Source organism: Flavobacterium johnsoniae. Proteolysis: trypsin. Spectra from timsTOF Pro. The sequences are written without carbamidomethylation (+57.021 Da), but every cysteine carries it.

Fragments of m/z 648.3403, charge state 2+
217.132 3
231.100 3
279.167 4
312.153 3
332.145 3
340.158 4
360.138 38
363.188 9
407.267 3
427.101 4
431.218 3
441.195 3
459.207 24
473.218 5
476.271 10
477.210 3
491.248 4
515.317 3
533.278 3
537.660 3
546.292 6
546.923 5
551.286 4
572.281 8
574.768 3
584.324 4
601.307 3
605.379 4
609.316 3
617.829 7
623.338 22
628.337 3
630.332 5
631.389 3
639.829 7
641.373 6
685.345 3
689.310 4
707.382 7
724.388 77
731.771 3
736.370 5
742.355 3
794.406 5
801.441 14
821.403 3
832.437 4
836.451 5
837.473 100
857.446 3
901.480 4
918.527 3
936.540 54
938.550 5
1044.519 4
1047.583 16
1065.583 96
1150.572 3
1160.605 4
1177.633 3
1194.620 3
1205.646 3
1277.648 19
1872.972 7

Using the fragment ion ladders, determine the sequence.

Since the precursor at m/z 648.3403 has charge 2+, its neutral mass is 1294.666 Da.

y ions, from the C-terminus, starting at water plus a proton (19.018):
y? 363.188: +344.170 = a stretch of undetermined residues
y? 476.271: +113.083 = L/I
y? 623.338: +147.067 = F
y? 724.388: +101.050 = T
y? 837.473: +113.085 = L/I
y? 936.540: +99.067 = V
y? 1065.583: +129.043 = E
y? 1194.620: +129.037 = E
MH+ minus the last y ion: 101.05 = T

b ladder, starting at 1.007 for a proton, read from the N-terminus:
b2 231.100: +230.093 = tentatively E + T, or M + V, order unknown
b3 360.138: +129.038 = E
b4 459.207: +99.069 = V

Combined: TEEVLTFL[344.170]. These steps give only the mass of each gap. L is written for L/I.

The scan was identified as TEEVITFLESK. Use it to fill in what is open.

344.170 Da is ESK, whose residues add up to 344.170.
The peptide's calculated mass is 1294.666 Da.

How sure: 99%
Explained peaks: y7 (837.473); y9 (1065.583); y6 (724.388); y8 (936.540); b3 (360.138); b4 (459.207); y5 (623.338); y9-H2O (1047.583); y4 (476.271); y3 (363.188); precursor-NH3++ (639.829); int(TFLE) (491.248); b9-H2O (1044.519); y8-H2O (918.527); b4-H2O (441.195); y10 (1194.620); a3 (332.145); b2 (231.100)